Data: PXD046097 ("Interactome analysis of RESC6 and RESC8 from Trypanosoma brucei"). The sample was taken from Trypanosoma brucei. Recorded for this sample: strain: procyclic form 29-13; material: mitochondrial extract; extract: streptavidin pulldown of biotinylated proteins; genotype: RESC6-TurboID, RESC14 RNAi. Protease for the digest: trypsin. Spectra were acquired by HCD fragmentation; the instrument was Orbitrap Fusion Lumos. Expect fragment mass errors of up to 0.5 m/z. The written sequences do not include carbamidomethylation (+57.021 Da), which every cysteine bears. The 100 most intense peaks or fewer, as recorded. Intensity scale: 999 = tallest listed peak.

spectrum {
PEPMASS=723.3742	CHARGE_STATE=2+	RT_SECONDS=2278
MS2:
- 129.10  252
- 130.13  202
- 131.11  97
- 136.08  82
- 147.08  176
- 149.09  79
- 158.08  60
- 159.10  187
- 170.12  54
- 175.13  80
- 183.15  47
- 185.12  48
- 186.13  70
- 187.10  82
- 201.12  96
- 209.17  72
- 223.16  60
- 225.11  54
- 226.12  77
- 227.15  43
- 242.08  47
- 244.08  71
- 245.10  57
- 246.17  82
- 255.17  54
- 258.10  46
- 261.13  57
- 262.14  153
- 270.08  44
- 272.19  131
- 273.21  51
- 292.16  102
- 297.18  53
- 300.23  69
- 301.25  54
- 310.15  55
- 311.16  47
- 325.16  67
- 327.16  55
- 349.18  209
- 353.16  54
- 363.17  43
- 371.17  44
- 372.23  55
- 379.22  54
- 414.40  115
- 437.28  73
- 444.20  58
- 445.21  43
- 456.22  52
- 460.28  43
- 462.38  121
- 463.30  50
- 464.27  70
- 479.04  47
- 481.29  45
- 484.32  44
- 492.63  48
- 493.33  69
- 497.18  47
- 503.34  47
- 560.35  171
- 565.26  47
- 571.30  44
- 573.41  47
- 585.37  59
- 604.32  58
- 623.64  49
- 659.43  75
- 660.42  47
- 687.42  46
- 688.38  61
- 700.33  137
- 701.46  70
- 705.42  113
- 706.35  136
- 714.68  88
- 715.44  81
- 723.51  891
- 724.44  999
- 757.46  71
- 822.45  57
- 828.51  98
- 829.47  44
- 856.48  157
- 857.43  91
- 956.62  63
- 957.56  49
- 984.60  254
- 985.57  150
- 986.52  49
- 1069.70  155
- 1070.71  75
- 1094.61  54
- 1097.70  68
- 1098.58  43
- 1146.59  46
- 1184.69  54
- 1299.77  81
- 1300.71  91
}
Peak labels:
y1 147.08
y2 262.14
y3 349.18
y4 462.38
y10 1146.59
b2 300.23
b3 456.22
b4 585.37
b5 700.33
b6 757.46
b7 856.48
b8 984.60
b9 1097.70
b10 1184.69
b11 1299.77
y1-H2O 129.10
a2 272.19
precursor-H2O++ 714.68
y4 13C 463.30
b5 13C 701.46
b7 13C 857.43
b8 13C 985.57
b9 13C 1098.58
Rank 1: WLREDGVQLSDK
Estimated confidence: secure
Competing matches: -
Modifications: none | Formula: C63H100N18O21 | Theoretical neutral mass: 1444.7310 Da | Precursor error: +1.9 ppm | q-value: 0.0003 | Species: Trypanosoma brucei | Order taken from the database: W1-L2